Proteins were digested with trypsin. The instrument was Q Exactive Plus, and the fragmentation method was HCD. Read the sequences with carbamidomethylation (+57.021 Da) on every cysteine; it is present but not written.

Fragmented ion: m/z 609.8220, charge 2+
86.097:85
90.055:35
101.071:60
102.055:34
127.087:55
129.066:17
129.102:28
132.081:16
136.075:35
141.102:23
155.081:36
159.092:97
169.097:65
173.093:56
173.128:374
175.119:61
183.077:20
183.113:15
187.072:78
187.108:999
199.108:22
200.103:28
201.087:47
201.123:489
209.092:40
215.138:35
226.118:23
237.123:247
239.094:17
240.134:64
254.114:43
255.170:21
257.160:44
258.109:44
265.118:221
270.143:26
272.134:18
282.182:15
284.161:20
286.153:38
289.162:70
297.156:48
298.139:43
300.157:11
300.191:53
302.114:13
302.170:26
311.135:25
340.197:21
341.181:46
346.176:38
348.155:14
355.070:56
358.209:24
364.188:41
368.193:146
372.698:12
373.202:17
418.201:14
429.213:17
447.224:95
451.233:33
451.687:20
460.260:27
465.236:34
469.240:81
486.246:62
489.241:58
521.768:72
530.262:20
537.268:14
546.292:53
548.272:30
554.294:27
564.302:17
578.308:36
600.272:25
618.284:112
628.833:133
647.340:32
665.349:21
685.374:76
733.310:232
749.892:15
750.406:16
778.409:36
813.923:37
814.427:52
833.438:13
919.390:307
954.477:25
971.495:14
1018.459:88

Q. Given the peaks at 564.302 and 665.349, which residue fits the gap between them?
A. Between the peaks lies a gap of 101.047, matching threonine (T), for which the residue mass is 101.048.

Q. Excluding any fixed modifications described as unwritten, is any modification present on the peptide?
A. No, there is none to report.

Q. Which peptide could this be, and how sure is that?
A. {"TYVTVTPAAQPA": "99%"}

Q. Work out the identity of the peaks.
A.
90.055 y1
101.071 immonium Q
136.075 immonium Y
169.097 y2-H2O
187.108 y2
237.123 a2
240.134 internal PAA
265.118 b2
270.143 internal TPA
282.182 internal VTV-H2O
284.161 internal TVT-H2O
297.156 y3-H2O
298.139 y3-NH3
300.191 internal VTV
302.170 internal TVT
341.181 internal TPAA
346.176 b3-H2O
364.188 b3
368.193 y4-H2O
447.224 b4-H2O
465.236 b4
537.268 y6-NH3
546.292 b5-H2O
554.294 y6
564.302 b5
647.340 b6-H2O
665.349 b6
833.438 b8

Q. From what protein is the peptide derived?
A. Large ribosomal subunit protein bL27 (rpmA, B8GYX1), residues 77 to 88.

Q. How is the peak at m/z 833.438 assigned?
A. m/z 833.438 is due to b8, that is, the first 8 residues (TYVTVTPA), charge 1+.

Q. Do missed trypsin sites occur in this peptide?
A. No missed sites.